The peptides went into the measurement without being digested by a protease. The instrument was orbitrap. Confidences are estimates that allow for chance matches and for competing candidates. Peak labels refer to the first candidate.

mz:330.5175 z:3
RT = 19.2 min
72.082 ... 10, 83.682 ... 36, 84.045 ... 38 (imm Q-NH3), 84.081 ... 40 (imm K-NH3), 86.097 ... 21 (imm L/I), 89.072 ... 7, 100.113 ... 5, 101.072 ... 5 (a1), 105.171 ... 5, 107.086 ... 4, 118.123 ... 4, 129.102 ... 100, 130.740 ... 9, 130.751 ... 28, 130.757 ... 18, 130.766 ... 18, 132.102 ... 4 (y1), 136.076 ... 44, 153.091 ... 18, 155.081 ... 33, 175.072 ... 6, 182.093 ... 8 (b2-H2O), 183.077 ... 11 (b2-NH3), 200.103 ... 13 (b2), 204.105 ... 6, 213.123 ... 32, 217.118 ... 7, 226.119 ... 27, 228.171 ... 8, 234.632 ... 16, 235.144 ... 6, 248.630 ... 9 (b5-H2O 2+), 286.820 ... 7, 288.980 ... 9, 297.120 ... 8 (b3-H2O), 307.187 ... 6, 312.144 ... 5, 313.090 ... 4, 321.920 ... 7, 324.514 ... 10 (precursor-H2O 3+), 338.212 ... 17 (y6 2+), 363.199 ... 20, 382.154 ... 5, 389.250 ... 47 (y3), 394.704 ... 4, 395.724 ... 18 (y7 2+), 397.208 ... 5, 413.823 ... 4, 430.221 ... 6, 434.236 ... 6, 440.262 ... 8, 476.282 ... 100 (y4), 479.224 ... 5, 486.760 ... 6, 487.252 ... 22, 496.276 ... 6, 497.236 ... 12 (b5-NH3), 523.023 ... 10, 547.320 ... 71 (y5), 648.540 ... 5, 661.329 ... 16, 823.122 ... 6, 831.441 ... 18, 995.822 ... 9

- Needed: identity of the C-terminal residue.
  L/I, that is, leucine or isoleucine.

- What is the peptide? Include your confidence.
  QADKASTRL (0.99)

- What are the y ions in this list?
  y1, y3, y4, y5, y6 and y7.

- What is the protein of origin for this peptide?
  Myosin-9 (MYH9, P35579), residues 1864 to 1872.

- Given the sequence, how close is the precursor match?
  Against the calculated m/z of 330.5173, the error is +0.5 ppm.